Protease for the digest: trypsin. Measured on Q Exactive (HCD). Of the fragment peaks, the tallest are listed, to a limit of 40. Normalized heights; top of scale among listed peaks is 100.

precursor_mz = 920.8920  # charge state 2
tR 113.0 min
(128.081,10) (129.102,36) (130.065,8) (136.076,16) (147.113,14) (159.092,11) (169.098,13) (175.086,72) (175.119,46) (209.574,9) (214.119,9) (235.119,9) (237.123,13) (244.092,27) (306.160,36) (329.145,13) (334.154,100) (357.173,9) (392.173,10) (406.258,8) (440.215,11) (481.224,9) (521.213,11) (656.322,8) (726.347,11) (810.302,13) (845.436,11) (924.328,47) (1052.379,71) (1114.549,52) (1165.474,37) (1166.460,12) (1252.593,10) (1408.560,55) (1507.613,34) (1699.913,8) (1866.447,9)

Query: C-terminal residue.
Arginine (R)

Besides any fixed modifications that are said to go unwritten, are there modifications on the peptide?
Yes, it has carbamidomethylation on C9 and carbamidomethylation on C13.

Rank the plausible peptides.
FWVNELQNC(cam)EEGC(cam)R, secure, 99%

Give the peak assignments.
175.119 (y1), 392.173 (y3), 521.213 (y4), 924.328 (y7), 1052.379 (y8), 1165.474 (y9), 1408.560 (y11), 1507.613 (y12), 334.154 (b2), 306.160 (a2), 214.119 (int. VN), 244.092 (int. NE), 159.092 (imm. W)

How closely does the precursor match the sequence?
m/z (calc) = 920.8907; error = +1.4 ppm.